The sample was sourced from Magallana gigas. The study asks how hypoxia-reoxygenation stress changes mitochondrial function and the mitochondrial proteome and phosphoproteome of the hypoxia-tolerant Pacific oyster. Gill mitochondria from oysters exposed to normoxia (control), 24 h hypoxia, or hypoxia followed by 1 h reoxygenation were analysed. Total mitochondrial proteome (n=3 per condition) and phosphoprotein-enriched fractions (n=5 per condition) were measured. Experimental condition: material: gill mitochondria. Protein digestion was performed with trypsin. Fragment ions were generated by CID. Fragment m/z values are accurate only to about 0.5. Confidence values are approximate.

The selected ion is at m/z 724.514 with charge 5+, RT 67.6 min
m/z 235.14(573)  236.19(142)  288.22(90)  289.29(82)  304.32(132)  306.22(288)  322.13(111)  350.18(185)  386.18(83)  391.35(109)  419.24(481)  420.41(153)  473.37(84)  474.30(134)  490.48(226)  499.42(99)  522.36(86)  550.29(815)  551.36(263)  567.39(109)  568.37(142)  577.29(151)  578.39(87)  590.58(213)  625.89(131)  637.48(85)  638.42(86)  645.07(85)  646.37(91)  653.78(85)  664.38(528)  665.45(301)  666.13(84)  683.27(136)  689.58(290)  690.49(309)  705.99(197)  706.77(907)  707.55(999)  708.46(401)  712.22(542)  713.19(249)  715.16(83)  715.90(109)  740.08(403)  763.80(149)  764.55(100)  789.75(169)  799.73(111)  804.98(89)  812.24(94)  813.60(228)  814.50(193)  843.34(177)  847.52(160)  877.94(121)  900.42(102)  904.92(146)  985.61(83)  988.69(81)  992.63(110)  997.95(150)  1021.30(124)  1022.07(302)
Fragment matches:
| m/z | ion |
|---|---|
| 740.08 | y13^2 |
| 706.77 | b12^2 |
| 763.80 | b13^2 |
| 813.60 | b14^2 |
| 1021.30 | b18^2 |
First choice: SEGDFDHWFGAYNVGEDDVNNASPEEAEAYRK
Match probability: 90%
Chemical formula: C157H216N42O58; Share of listed intensity explained: 13%; Precursor neutral mass: 3617.534 Da